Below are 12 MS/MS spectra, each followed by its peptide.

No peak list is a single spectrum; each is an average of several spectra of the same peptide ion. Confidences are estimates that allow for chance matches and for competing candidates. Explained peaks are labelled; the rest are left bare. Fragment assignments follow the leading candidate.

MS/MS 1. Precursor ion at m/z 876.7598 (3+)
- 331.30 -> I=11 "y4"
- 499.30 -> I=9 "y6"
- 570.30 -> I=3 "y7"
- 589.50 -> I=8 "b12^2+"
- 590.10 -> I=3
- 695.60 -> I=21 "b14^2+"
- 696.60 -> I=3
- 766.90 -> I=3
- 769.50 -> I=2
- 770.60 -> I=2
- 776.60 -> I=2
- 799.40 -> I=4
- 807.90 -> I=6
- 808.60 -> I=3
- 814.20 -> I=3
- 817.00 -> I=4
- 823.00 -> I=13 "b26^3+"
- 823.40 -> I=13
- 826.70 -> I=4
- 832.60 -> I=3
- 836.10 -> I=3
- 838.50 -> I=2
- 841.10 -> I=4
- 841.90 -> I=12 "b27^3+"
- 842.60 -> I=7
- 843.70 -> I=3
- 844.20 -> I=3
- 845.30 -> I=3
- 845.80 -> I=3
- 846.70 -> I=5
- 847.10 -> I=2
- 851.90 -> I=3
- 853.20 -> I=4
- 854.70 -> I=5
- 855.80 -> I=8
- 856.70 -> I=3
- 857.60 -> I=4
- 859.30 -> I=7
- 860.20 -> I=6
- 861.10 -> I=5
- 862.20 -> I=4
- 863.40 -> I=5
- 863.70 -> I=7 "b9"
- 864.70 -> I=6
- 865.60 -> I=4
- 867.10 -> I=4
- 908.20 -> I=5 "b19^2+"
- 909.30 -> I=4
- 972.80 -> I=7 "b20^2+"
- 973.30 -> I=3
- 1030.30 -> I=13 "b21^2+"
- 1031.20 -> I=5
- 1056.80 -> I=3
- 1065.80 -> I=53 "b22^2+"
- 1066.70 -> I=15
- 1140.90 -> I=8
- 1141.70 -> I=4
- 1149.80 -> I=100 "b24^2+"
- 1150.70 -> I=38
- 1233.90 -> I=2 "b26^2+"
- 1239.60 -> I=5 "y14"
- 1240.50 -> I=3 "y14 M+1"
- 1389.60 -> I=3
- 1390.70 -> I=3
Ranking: {"RPAAPSAPDSARPDPGASLEDAPAPAGS": "90%"}
Theoretical neutral mass: 2627.2576 Da | Residues whose order the peaks leave open: R1-D9, S10-R12, P13-D14, P15-L19, P23-A24, P25-A26

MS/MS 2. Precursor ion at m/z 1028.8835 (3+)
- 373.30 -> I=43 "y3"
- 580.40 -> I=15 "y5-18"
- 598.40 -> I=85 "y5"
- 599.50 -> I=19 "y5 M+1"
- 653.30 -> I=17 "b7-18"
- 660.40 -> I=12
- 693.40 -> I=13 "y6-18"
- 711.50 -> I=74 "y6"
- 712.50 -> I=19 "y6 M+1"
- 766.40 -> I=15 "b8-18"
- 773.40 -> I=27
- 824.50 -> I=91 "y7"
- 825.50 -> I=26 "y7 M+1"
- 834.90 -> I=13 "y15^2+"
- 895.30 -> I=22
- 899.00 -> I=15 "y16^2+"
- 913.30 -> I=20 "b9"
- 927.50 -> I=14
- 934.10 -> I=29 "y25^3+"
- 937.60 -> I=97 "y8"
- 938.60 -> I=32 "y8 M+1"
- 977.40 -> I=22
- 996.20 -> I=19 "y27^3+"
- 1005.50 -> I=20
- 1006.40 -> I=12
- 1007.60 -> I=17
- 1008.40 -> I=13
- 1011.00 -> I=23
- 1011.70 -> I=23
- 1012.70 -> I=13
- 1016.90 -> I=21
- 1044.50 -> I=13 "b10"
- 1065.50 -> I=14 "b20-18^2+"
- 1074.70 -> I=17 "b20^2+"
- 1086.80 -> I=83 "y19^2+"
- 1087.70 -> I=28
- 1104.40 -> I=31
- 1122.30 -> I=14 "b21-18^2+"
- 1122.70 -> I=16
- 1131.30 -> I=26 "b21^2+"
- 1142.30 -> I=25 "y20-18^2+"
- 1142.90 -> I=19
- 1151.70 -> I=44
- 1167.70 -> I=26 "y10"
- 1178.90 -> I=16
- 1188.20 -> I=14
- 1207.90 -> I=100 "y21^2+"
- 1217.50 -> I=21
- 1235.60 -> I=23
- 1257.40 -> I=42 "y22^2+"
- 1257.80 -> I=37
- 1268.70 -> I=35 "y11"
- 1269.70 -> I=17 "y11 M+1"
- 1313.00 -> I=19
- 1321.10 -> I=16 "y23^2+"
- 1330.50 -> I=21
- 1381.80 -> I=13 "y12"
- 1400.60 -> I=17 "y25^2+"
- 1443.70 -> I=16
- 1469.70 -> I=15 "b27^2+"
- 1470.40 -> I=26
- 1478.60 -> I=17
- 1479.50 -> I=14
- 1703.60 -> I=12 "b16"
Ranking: {"VGEGTQVLEMPFKGDDITMVLILPKPEK": "99%"}
Theoretical neutral mass: 3083.6287 Da | Residues whose order the peaks leave open: G2-E3, G4-T5, L8-E9, P11-F12, G14-D16, M19-V20, P24-K25, P26-E27

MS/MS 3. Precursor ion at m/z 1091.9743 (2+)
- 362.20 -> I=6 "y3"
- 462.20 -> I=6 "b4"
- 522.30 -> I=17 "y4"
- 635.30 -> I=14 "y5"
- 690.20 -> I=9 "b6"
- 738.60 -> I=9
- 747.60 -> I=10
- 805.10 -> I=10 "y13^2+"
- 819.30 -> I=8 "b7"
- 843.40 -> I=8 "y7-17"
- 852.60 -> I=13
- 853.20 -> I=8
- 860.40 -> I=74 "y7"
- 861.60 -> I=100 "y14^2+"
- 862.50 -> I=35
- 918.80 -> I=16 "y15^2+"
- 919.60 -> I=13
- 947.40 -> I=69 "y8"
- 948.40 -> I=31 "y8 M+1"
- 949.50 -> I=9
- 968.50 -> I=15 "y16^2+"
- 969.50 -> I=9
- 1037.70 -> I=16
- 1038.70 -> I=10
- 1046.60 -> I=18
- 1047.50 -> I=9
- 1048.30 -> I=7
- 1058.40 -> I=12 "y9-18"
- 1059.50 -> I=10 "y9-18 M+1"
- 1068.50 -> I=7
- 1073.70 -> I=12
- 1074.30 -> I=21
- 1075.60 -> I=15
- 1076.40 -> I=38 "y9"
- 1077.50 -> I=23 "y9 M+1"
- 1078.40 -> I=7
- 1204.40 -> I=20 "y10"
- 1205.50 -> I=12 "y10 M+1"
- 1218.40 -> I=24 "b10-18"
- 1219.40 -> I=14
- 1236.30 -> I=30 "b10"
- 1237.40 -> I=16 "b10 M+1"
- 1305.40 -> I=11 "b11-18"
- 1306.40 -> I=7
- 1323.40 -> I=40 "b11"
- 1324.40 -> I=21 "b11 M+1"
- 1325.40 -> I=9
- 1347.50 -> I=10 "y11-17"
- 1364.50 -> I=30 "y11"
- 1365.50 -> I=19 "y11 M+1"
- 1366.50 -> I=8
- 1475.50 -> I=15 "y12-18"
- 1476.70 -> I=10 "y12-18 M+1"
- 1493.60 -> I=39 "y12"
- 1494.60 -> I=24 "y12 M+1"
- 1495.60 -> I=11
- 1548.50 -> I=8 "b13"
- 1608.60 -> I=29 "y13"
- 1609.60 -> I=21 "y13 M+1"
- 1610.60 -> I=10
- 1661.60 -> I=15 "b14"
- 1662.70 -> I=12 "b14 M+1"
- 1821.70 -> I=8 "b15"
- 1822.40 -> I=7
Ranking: {"SC[Carbamidomethyl]VDIDEC[Carbamidomethyl]KESPQLC[Carbamidomethyl]SQK": "99%"}
Theoretical neutral mass: 2181.9341 Da | Residues whose order the peaks leave open: S1-C2, P12-Q13, S16-K18

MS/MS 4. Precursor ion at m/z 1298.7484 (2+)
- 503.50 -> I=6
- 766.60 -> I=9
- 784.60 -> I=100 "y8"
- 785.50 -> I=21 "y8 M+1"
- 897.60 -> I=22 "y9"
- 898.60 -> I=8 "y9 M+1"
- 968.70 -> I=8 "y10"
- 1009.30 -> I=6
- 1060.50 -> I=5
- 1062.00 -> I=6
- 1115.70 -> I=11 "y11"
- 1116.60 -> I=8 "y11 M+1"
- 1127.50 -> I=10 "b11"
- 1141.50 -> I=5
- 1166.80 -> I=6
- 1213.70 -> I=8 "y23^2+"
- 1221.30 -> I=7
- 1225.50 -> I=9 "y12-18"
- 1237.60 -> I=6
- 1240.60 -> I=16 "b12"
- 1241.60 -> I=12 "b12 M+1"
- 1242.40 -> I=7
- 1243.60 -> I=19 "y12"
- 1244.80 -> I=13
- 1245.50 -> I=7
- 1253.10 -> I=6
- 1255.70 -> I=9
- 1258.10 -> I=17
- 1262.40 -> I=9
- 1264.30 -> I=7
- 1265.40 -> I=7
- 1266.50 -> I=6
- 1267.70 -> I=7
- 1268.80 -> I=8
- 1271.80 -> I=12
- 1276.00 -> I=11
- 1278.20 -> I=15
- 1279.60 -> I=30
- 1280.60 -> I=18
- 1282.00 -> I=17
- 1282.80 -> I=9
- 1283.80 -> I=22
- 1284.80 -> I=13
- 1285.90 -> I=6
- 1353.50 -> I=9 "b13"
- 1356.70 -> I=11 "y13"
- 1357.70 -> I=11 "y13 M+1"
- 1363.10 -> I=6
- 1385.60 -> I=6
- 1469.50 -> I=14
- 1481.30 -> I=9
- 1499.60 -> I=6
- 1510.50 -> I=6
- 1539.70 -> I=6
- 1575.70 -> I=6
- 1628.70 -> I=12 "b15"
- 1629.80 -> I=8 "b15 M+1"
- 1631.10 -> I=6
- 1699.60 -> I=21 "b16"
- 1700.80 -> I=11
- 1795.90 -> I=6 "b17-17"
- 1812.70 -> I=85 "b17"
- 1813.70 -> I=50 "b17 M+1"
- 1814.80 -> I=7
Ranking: {"VAPYALQLSLAILQM[Oxidation]ALPLASLAGR": "90%"}
Theoretical neutral mass: 2595.4822 Da | Residues whose order the peaks leave open: V1-A2, P3-A11, P18-R25

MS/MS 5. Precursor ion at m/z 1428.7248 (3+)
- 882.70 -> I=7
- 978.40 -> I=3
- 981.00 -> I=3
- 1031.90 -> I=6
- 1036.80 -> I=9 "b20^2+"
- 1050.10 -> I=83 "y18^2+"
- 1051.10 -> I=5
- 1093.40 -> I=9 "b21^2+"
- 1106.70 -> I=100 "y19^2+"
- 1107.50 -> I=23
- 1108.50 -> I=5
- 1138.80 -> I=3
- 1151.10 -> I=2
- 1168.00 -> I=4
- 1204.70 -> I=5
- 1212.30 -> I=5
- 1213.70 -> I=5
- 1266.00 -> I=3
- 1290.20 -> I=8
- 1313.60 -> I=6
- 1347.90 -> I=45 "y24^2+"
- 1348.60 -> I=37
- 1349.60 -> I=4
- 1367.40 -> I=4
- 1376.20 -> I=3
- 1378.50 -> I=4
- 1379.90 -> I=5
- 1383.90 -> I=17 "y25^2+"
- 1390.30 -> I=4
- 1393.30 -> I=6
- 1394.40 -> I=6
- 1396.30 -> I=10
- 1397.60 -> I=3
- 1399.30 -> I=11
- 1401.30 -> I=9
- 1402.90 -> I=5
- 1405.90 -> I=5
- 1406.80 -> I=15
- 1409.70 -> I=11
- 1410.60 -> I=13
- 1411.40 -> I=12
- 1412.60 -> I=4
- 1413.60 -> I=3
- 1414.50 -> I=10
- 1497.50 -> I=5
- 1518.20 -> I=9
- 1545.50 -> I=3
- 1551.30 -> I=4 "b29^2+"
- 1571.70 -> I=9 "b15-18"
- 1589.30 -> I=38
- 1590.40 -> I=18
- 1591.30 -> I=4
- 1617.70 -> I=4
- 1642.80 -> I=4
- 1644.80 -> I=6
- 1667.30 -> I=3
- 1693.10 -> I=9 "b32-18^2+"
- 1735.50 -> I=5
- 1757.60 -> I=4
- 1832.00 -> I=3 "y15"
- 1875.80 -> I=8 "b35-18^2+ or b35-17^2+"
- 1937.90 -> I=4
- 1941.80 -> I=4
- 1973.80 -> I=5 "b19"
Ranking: {"QDSAFSNLENALDLAPSSLVLPAVDWYAISTLTTYLQEK": "90%"}
Theoretical neutral mass: 4283.1526 Da | Residues whose order the peaks leave open: Q1-L14, P16-L19, P22-V24, D25-I29, S30-K39

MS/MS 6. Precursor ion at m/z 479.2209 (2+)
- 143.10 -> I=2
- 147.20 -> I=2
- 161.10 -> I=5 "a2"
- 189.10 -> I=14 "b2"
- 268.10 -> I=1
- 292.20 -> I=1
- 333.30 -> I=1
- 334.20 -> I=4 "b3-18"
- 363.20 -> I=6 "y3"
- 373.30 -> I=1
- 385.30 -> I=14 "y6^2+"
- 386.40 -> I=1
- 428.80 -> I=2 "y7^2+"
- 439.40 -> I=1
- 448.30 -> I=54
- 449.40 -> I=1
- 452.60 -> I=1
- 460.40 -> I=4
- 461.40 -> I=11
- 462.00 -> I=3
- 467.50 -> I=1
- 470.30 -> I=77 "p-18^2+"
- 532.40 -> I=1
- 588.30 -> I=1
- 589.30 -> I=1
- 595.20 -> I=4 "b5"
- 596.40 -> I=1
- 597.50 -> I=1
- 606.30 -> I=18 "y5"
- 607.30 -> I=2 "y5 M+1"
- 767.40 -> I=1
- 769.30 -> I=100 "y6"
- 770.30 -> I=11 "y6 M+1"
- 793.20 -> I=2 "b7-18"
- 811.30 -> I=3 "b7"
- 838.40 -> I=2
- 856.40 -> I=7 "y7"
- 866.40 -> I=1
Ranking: {"TSYQDCIK": "99%"}
Theoretical neutral mass: 956.4273 Da | Residues whose order the peaks leave open: Q4-D5, C6-I7

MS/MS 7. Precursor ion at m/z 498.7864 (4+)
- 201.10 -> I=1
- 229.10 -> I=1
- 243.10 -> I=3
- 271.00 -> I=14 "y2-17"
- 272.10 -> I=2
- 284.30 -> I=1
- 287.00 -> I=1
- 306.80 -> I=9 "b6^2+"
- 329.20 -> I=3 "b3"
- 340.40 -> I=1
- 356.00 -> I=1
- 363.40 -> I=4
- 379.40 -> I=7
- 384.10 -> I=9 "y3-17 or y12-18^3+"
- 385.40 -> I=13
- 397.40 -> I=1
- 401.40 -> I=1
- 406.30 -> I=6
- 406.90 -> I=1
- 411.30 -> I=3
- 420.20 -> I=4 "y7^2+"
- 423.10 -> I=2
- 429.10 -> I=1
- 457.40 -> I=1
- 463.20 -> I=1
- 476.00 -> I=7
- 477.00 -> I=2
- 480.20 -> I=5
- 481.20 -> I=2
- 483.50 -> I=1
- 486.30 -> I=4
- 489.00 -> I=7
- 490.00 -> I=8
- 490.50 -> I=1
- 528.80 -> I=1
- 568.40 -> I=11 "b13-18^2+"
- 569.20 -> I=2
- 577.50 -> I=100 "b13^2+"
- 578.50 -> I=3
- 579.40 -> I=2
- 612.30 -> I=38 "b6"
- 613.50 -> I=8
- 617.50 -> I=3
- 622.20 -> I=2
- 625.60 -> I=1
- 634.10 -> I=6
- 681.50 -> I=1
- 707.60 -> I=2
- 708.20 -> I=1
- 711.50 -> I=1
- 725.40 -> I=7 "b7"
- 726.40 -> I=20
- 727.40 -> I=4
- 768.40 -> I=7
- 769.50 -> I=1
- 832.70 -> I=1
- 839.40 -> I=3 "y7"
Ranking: {"QSLGLLIVAGSGGHTAEILR": "90%"}
Theoretical neutral mass: 1991.1164 Da | Residues whose order the peaks leave open: Q1-L3, G4-L6, V8-G13, H14-R20

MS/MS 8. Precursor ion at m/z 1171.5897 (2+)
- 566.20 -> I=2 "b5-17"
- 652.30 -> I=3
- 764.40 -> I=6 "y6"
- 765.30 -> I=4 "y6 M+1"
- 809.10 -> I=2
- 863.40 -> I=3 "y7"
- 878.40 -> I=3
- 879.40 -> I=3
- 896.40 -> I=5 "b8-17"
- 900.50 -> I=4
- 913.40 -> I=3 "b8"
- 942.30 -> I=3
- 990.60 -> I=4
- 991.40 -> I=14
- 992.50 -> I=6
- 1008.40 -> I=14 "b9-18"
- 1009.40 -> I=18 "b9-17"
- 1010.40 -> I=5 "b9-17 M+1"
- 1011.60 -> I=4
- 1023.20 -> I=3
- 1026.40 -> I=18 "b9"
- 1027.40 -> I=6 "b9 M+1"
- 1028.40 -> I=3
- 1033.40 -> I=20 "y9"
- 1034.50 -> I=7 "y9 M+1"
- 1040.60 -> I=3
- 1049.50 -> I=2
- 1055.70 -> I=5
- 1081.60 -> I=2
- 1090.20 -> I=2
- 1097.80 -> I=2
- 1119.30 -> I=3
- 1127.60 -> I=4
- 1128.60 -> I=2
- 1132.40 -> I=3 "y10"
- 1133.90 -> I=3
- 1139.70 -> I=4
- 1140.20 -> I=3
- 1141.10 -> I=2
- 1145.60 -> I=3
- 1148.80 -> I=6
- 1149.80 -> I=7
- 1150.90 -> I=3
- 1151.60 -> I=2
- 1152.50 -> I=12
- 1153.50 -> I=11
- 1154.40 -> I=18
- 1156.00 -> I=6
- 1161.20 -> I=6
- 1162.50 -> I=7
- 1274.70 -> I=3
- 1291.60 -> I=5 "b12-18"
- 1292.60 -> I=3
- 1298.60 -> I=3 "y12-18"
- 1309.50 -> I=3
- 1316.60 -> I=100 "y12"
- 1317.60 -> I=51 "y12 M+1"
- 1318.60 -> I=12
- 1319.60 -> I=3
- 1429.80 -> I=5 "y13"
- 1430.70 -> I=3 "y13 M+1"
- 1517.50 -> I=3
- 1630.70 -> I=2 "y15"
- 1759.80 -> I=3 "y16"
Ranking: {"QLEVIENSIPSVGLVEESEDR": "90%"}
Theoretical neutral mass: 2341.1649 Da | Residues whose order the peaks leave open: Q1-I5, N7-S8, P10-S11, G13-L14, E16-R21

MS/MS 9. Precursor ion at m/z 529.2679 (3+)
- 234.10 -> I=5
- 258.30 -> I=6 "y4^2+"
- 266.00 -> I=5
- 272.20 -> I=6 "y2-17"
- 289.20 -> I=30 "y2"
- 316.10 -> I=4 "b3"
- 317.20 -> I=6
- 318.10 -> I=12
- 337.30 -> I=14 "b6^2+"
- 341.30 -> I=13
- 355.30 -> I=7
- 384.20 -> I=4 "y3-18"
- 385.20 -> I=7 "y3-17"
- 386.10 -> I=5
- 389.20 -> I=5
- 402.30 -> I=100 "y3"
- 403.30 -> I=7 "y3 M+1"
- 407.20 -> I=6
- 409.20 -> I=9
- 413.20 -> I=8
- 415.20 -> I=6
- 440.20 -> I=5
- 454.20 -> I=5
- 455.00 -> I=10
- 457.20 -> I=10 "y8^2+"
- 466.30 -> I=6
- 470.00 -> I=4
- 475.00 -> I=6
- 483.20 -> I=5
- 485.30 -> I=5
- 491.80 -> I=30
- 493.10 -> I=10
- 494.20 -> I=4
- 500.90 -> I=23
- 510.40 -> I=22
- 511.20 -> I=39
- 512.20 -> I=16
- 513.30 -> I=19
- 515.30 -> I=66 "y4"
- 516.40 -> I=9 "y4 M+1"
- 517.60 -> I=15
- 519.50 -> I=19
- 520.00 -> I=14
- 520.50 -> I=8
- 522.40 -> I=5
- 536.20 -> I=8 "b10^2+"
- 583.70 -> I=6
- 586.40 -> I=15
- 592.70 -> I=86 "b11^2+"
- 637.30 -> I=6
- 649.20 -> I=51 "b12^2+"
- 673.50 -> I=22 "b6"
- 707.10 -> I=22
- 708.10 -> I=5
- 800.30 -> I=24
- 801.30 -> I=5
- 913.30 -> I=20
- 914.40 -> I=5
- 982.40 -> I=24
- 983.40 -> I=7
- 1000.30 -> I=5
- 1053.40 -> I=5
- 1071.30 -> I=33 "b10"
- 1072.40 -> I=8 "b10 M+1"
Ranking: {"Q[Gln->pyro-Glu]TCDIEGLVELLNR": "90%"}
Theoretical neutral mass: 1584.7818 Da | Residues whose order the peaks leave open: Q1-C3, D4-E6, G7-E10, N13-R14

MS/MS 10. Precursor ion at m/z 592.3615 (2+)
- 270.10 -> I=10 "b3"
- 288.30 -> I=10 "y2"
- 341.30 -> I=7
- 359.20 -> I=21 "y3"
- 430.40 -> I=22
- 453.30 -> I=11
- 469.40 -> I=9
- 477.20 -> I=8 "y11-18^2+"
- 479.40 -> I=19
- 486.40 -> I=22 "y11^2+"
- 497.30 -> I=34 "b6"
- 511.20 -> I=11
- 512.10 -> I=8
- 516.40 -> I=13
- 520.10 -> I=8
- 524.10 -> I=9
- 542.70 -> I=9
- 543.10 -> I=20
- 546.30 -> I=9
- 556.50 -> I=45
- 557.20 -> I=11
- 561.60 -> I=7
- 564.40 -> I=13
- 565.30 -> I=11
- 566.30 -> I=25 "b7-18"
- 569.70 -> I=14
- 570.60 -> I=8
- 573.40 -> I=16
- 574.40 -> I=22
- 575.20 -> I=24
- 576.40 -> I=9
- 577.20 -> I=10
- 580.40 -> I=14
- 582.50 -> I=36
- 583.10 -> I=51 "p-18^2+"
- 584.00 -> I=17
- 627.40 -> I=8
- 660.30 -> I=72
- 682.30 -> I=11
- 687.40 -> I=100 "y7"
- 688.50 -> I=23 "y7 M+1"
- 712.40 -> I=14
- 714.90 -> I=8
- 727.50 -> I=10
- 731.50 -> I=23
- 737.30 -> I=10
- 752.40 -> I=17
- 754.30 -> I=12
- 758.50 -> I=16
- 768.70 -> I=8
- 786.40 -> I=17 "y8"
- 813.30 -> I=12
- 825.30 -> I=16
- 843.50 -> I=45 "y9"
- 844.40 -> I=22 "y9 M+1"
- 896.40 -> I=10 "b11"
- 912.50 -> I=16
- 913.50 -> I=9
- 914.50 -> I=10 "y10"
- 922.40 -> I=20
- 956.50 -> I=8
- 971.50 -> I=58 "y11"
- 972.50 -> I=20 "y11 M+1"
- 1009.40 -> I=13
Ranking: {"VIGAGVSGLAAIR": "99%"}
Theoretical neutral mass: 1182.7085 Da | Residues whose order the peaks leave open: V1-I2, S7-A10, I12-R13

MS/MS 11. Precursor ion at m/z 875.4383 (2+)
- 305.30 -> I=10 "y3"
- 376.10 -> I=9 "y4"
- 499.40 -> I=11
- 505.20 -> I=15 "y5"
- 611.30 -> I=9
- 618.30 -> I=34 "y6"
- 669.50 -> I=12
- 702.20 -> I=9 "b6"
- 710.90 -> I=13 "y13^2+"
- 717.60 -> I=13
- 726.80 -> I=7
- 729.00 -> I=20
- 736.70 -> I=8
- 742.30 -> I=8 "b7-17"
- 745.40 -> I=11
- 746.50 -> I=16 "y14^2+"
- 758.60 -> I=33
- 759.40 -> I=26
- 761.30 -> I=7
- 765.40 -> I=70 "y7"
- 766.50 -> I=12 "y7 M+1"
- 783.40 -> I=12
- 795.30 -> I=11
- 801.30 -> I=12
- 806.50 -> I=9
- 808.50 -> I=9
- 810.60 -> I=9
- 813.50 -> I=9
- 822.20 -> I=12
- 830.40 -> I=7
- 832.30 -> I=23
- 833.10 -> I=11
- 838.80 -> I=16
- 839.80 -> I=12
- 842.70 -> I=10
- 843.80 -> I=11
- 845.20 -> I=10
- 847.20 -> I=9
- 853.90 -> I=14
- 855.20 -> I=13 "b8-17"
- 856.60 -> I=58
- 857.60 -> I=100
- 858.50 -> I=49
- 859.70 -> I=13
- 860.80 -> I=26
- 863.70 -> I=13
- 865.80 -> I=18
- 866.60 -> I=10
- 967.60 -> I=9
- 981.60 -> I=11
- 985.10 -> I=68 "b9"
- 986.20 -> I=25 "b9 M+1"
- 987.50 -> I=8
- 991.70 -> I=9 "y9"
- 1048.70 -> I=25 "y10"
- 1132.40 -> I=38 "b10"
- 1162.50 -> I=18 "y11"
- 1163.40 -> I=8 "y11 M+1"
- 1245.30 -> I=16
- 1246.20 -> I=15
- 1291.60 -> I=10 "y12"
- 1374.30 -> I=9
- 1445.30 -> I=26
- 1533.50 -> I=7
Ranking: {"Q[Gln->pyro-Glu]FAEENGLLFLEASAK": "99%"}
Theoretical neutral mass: 1748.8621 Da | Residues whose order the peaks leave open: Q1-F2, S14-K16

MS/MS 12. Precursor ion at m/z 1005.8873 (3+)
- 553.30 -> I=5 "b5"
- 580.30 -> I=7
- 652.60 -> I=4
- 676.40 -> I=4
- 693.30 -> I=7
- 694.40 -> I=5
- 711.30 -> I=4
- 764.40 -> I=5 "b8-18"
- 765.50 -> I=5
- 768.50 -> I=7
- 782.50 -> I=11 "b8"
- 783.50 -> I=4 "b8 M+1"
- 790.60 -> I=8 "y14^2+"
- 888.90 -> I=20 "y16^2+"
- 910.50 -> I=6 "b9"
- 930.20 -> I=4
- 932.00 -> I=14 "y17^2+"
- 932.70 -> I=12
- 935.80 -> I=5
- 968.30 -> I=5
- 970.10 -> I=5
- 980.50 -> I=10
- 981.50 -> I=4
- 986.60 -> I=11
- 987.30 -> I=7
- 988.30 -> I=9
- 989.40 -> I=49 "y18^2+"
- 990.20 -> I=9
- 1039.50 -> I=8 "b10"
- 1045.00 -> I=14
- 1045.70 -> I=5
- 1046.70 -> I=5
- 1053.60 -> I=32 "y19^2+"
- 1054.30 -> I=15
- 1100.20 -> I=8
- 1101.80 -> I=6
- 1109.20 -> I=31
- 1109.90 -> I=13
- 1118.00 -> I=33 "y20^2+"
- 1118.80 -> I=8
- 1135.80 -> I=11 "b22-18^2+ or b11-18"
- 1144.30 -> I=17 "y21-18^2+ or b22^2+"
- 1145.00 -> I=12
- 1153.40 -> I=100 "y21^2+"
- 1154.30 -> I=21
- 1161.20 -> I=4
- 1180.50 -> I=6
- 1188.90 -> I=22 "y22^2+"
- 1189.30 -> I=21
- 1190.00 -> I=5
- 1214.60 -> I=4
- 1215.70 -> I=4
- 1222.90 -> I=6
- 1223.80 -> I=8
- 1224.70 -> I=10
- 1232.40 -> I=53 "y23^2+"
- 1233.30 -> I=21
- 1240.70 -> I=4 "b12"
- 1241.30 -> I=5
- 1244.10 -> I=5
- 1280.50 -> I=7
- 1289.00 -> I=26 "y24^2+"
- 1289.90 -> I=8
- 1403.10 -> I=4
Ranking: {"VINILSAAQENSPVSVTEALNHVLDILR": "90%"}
Theoretical neutral mass: 3014.6400 Da | Residues whose order the peaks leave open: V1-I4, P13-V14, S15-R28

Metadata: The sample comes from Rattus norvegicus. Peptides were fragmented with CID. Fragment tolerance: 0.5 m/z.